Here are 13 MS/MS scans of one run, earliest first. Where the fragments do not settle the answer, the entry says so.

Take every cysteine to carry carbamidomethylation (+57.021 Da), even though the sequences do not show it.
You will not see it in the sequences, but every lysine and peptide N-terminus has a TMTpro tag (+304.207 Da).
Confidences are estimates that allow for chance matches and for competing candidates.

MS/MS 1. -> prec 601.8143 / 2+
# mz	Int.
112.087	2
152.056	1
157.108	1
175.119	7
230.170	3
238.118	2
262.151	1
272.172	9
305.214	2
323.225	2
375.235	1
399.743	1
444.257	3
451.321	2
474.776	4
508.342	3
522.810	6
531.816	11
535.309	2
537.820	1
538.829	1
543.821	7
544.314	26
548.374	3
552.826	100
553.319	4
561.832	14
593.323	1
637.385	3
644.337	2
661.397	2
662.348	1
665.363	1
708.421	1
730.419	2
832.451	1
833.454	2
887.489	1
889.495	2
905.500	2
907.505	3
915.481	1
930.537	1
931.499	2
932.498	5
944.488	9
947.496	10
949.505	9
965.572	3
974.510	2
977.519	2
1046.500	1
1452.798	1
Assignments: y1 at 175.119, y2 at 262.151, y3 at 375.235, b3 at 661.397, y1-18 at 157.108, y4-98 at 444.257, y6-98 at 644.337, b4-98 at 730.419, b6-98 at 930.537, parent-98^2+ at 552.826, imm. R-17 at 112.087, whole tag at 305.214
First choice: RAES(ph)LSR 80%

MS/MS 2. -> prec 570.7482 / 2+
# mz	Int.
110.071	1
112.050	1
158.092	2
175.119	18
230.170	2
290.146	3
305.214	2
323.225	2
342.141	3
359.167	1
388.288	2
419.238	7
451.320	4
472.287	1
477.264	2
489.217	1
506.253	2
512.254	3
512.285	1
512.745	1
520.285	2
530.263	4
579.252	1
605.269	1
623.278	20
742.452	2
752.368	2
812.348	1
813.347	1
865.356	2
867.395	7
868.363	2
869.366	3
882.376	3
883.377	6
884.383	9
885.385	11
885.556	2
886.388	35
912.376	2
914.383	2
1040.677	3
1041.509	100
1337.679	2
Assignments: -
First choice: none found

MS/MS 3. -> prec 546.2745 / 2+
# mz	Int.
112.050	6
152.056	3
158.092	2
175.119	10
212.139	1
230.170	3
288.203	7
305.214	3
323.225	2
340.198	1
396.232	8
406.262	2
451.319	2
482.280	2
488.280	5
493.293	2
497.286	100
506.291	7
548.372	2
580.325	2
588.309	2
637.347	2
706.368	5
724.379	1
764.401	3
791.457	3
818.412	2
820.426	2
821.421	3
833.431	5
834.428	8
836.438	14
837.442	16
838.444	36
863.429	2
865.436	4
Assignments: y1 at 175.119, y2 at 288.203, b1 at 406.262, b2 at 493.293, b3 at 580.325, b4 at 637.347, y1-17 at 158.092, y6-98 at 588.309, b5-98 at 706.368, parent-98^2+ at 497.286, whole tag at 305.214
First choice: TSSGS(ph)IR 85%
Molecular formula: C35[13C]7H76N11[15N]2O18P
Calculated monoisotopic mass: 1090.5344 Da
Precursor mass error: +0.0 ppm
Backbone bonds with an ion: 6 of 6

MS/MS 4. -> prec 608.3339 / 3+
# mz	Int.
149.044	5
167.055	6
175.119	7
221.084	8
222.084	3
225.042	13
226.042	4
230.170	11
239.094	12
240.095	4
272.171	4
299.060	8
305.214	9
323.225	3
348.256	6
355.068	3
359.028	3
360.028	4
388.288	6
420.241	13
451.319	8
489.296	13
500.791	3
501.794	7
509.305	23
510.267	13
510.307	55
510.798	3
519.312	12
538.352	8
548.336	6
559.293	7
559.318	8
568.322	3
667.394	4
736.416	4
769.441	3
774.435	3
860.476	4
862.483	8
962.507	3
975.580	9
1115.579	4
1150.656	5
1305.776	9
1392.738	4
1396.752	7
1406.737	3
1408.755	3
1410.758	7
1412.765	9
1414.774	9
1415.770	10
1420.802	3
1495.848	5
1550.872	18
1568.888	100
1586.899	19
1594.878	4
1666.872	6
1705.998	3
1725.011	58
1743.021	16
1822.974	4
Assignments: y1 at 451.319, y2 at 538.352, y3 at 667.394, b1 at 420.241, y4-98 at 736.416, y6-98 at 1305.776, whole tag at 305.214
First choice: DHKS(ph)ESK 85%
Molecular formula: C57[13C]21H131N14[15N]6O26P
Calculated monoisotopic mass: 1821.9808 Da
Precursor mass error: -0.5 ppm
Backbone bonds with an ion: 4 of 6

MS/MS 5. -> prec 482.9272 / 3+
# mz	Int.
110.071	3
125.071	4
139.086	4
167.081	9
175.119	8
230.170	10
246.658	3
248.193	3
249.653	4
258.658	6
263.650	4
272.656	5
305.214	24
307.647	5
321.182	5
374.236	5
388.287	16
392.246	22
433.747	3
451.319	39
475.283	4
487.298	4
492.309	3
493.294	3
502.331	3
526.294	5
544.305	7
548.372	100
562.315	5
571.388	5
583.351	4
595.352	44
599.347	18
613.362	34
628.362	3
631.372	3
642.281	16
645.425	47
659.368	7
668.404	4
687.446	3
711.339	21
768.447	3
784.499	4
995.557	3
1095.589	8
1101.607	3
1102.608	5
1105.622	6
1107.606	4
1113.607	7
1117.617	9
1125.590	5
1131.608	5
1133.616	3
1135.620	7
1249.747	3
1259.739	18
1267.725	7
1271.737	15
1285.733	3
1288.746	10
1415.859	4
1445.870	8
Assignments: -
First choice: not identified

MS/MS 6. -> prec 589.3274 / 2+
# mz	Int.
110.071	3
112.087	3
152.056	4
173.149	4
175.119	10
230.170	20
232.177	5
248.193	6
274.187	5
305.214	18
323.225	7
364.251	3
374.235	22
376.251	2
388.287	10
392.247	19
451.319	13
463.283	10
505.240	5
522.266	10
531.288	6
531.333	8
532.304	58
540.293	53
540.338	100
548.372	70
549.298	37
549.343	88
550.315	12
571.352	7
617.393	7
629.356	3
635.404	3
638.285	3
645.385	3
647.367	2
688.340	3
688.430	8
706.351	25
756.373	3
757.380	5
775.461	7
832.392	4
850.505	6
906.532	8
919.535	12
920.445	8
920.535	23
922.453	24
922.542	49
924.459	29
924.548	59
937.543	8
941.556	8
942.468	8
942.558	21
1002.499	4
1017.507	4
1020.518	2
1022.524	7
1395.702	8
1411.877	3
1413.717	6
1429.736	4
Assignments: -
First choice: unassigned

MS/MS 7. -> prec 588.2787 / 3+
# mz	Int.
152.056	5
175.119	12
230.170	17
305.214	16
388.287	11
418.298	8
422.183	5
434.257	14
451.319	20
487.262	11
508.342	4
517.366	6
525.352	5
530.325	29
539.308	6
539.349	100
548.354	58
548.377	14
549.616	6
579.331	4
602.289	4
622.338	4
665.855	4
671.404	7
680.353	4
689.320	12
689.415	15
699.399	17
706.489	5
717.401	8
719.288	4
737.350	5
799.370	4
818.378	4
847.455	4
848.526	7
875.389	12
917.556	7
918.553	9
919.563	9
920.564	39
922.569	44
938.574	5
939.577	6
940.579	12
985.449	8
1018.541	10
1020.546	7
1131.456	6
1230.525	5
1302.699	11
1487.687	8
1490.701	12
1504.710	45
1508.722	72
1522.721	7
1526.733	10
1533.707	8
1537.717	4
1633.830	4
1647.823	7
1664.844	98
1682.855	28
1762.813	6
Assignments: y1 at 175.119, y3 at 422.183, b1 at 418.298, b2 at 517.366, y6-98 at 719.288, y7-98 at 875.389, b9-98^2+ at 622.338, b10-98^2+ at 665.855, parent at 1762.813, whole tag at 305.214
First choice: LVTGDRNNS(ph)SCR 90%
Molecular formula: C60[13C]7H117N22[15N]2O27PS
Calculated monoisotopic mass: 1761.8154 Da
Precursor mass error: -0.6 ppm
Backbone bonds with an ion: 4 of 11

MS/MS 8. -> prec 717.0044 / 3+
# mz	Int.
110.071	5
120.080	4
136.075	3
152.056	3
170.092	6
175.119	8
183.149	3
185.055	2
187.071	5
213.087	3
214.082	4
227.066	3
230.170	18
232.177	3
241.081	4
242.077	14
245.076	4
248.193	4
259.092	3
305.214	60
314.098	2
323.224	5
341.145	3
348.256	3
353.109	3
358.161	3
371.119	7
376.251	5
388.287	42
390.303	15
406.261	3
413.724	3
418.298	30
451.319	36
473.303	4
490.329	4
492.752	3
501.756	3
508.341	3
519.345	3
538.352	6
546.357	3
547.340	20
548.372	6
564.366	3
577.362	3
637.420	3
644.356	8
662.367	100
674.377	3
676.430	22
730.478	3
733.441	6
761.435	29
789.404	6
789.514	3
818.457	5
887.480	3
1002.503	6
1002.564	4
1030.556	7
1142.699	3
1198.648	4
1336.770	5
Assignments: -
First choice: not identified

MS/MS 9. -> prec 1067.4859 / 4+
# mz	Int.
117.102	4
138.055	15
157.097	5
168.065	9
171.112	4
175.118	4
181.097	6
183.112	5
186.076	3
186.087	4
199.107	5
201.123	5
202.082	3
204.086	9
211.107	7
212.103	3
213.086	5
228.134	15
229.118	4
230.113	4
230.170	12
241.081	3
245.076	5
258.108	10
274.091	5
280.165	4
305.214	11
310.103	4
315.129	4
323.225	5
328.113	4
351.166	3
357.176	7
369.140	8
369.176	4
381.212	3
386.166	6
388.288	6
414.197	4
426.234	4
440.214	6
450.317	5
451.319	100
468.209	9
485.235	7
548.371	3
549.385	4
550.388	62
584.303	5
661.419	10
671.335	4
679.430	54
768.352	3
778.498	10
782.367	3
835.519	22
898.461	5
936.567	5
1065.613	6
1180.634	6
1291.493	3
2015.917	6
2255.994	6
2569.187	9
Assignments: -
First choice: unassigned

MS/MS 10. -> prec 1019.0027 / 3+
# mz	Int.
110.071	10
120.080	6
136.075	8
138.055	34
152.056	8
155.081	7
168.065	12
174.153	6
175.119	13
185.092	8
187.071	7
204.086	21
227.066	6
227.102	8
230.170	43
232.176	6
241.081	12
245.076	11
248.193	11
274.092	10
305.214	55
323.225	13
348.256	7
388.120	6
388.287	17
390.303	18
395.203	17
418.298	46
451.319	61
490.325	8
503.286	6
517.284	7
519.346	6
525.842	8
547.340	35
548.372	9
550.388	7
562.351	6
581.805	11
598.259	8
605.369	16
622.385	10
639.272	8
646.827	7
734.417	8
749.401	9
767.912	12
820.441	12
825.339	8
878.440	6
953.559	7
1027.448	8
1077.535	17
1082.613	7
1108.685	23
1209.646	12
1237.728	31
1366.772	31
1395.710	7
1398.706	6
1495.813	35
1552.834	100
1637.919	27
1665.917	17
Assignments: -
First choice: none found

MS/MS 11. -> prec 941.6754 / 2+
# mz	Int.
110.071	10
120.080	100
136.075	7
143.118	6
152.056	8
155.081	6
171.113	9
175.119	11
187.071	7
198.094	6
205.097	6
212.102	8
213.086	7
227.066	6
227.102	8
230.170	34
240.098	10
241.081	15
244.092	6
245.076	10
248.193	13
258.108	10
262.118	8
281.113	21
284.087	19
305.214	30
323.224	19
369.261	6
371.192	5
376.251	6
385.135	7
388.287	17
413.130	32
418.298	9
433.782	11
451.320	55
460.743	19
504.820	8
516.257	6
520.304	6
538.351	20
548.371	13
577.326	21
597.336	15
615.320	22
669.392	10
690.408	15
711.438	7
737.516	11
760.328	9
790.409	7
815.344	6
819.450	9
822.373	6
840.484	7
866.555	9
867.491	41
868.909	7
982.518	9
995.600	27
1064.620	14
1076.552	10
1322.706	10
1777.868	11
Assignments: -
First choice: unidentified

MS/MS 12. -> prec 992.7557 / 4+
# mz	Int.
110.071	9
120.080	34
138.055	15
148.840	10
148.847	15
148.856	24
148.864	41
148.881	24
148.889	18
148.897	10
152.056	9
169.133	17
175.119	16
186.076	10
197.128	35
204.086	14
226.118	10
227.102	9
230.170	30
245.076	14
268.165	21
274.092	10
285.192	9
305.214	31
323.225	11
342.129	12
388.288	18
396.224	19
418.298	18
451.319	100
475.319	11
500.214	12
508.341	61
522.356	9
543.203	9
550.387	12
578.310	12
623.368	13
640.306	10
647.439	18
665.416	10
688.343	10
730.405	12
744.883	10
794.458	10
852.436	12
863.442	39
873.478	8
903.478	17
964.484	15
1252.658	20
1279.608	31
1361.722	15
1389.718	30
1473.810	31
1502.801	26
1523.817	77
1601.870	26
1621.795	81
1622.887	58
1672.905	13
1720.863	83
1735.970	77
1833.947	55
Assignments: -
First choice: not identified

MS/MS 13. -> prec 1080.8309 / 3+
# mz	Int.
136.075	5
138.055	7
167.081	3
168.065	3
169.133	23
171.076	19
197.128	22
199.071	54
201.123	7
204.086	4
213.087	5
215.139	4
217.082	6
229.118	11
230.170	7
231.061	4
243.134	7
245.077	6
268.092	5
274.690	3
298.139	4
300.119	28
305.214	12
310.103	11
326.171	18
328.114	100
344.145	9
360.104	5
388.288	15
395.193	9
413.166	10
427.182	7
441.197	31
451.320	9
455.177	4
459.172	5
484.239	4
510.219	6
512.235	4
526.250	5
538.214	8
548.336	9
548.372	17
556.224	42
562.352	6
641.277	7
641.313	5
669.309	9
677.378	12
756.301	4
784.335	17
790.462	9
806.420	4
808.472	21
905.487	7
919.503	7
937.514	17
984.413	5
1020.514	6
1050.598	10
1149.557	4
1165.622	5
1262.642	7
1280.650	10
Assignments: -
First choice: no reliable match

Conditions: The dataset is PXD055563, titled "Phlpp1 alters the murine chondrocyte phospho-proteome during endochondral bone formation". The sample was taken from Mus musculus. Sample conditions: material: chondrocytes; extract: phosphopeptide enriched (Fe-NTA); fraction: 11. Enzymatic digestion was performed using trypsin. The mass spectrometer was Orbitrap Fusion Lumos.